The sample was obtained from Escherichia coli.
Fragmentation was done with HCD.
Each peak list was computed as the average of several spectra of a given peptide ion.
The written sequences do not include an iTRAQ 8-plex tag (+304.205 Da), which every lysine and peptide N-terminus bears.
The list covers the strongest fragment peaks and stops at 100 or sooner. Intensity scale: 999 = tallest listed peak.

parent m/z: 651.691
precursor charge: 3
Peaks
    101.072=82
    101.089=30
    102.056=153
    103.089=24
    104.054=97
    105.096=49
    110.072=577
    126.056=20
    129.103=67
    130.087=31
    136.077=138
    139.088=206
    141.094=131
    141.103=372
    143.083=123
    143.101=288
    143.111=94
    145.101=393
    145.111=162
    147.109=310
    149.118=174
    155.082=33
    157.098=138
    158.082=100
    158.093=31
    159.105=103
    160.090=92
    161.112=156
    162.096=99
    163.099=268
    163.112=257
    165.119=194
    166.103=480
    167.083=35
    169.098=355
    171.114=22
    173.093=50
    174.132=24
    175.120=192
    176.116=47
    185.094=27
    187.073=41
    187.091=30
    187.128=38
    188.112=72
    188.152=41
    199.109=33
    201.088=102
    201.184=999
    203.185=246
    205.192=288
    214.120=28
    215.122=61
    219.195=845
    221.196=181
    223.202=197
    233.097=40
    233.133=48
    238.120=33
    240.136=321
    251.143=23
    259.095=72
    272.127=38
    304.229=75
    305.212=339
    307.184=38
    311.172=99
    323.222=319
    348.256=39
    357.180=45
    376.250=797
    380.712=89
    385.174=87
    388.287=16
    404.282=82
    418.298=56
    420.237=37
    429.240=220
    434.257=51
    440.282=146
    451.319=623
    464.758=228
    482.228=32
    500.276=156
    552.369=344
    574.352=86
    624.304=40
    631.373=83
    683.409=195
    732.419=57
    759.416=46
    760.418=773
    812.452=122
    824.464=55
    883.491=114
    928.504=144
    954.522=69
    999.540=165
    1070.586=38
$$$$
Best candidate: APTGEPAAAAEMTK
Assignment confidence: almost certain
Competing matches: none
PTMs: only the fixed ones | Intensity explained: 30% | Organism: Escherichia coli | Order not shown by the fragments: P2-T3, P6-A7
Identified fragments: imm E (102.056), imm M (104.054), int. AAA (214.120), int. PAA (240.136), int. AAE (272.127), cleaved tag (305.212), int. PAAA (311.172), a1 (348.256), b1 (376.250), int. PTGE (385.174), y1 (451.319), int. PTGEP (482.228), y2 (552.369), b3 (574.352), b4 (631.373), y3 (683.409), a5 (732.419), b5 (760.418), y4 (812.452), y5 (883.491), b7 (928.504), y6 (954.522), b8 (999.540), b9 (1070.586)